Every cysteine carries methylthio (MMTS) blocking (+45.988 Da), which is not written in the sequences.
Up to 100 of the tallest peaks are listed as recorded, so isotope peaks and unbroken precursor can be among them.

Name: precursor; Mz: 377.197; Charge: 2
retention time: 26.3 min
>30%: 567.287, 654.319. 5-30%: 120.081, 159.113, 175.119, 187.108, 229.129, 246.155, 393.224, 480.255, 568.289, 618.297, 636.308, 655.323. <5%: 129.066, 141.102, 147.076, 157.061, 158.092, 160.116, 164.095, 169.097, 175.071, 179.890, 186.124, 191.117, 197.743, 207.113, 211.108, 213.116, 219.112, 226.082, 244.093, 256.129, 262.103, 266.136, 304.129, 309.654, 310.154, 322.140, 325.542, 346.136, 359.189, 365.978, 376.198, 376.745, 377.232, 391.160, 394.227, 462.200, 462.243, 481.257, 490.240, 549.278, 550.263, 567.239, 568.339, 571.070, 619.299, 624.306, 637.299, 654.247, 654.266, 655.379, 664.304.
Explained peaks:
y6 654.319
y5 567.287
a2 159.113
y6 isotope 655.323
y1 175.119
y4 480.255
y5 isotope 568.289
b2 187.108
y6-H2O 636.308
y2-NH3 229.129
y3 393.224
immonium F 120.081
y2 246.155
int. SSF-H2O 304.129
b2-H2O 169.097
y1-NH3 158.092
y5-H2O 549.278
int. SS-CO 147.076
y5-NH3 550.263
int. SSS-H2O 244.093
b3-H2O 256.129
y6-NH3 637.299
y4 isotope 481.257
y3 isotope 394.227
int. FA 219.112
int. SSF 322.140
int. FA-CO 191.117
a2 isotope 160.116
int. SS 175.071
y4-H2O 462.243
int. SS-H2O 157.061
int. SSS 262.103
Putative peptide: VSSSFAR
Chance of being right: 0.99
Modifications: none; Matched intensity: 84%; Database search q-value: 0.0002

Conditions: In terms of species, the sample is from Marchantia polymorpha. Proteins were digested with trypsin. The instrument in this experiment was Orbitrap Exploris 480; ions were fragmented by HCD.